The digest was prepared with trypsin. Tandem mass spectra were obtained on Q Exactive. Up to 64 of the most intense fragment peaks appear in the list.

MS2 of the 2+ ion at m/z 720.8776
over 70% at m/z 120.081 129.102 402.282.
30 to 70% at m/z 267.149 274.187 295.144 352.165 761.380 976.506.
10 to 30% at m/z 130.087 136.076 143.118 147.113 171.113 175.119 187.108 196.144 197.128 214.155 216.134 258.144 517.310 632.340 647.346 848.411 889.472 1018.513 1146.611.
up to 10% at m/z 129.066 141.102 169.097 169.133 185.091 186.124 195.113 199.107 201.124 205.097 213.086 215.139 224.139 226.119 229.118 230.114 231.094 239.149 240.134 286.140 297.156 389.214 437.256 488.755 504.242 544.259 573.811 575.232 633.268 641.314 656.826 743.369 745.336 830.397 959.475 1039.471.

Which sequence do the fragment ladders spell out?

The precursor's neutral mass is 1439.741 Da, given m/z 720.8776 and charge 2+.

y series, read from the C-terminus, starting from water plus a proton (19.018):
y1 147.113: +128.095 = K
y3 402.282: +255.169 = perhaps R + V (order unknown)
y4 517.310: +115.028 = D
y5 632.340: +115.030 = D
y6 761.380: +129.040 = E
y7 889.472: +128.092 = K
y8 976.506: +87.034 = S
y10 1146.611: +170.105 = perhaps A + V, or G + L/I (order unknown)
From the end of the y ladder to the whole peptide (MH+): 294.14 = maybe F + F

Here is the b series, read from the N-terminus and starting from a proton (1.007):
b2 295.144: +294.137 = maybe F + F
b3 352.165: +57.021 = G
b 1039.471: +687.306 = an unresolved gap
What is left from the last b ion to MH+ less water: 383.27 = an unresolved gap

Joining the ladders at b 352.165 and y 976.506: 113.08 = L/I

Reading, N- to C-terminus: [294.137 Da]GLSKEDD[255.169 Da]K (unresolved stretches are given as masses). L is written for L/I.

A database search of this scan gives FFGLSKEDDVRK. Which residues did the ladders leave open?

- FF: calculated 294.137, observed 294.137
- VR: calculated 255.170, observed 255.169
Total: 1439.741 Da calculated, 1439.741 Da from the precursor.

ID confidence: 99%
Peak annotations: 120.081 (imm F) | 129.102 (y1-H2O) | 130.087 (y1-NH3) | 143.118 (int. GL-CO) | 147.113 (y1) | 171.113 (int. GL) | 201.124 (int. LS) | 205.097 (int. FG) | 216.134 (int. SK) | 240.134 (int. KE-H2O) | 258.144 (int. KE) | 267.149 (a2) | 295.144 (b2) | 352.165 (b3) | 402.282 (y3) | 488.755 (y8^2) | 517.310 (y4) | 573.811 (y10^2) | 632.340 (y5) | 647.346 (y11^2) | 743.369 (y6-H2O) | 761.380 (y6) | 889.472 (y7) | 959.475 (y8-NH3) | 976.506 (y8) | 1039.471 (b9) | 1146.611 (y10)